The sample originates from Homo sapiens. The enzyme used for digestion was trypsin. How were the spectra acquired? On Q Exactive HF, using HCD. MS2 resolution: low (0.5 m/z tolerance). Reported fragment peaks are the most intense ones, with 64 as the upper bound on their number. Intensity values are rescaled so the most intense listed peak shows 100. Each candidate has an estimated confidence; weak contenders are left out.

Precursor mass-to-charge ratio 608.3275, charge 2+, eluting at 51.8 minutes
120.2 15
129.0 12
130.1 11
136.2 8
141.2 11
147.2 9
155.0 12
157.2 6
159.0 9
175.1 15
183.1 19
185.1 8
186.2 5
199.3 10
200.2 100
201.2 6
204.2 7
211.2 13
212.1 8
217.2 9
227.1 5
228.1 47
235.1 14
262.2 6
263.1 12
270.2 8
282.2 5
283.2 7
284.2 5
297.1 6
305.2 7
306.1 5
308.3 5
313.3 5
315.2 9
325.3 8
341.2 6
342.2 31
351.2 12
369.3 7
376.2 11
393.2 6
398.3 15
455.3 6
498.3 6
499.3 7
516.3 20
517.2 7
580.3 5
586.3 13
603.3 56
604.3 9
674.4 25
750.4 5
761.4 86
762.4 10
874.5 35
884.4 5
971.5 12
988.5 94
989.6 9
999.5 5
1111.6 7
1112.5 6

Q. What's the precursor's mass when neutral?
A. Multiplying (m/z − 1.00728) by 2 gives a neutral mass of 1214.640 Da.

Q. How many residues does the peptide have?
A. Peptide length = 11 residues.

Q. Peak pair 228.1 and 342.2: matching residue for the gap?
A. The distance between the peaks is 114.1, which fits the residue mass of asparagine (N), 114.0.

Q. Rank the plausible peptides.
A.
- NINLSAPIMSR, probability 99%

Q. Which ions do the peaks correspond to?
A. 175.1 = y1 | 262.2 = y2 | 393.2 = y3 | 603.3 = y5 | 674.4 = y6 | 761.4 = y7 | 874.5 = y8 | 988.5 = y9 | 228.1 = b2 | 342.2 = b3 | 455.3 = b4 | 157.2 = y1-18 | 376.2 = y3-17 | 586.3 = y5-17 | 971.5 = y9-17 | 211.2 = b2-17 | 325.3 = b3-17 | 200.2 = a2 | 604.3 = y5 isotope | 762.4 = y7 isotope | 989.6 = y9 isotope

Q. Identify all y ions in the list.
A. y1, y2, y3, y5, y6, y7, y8 and y9.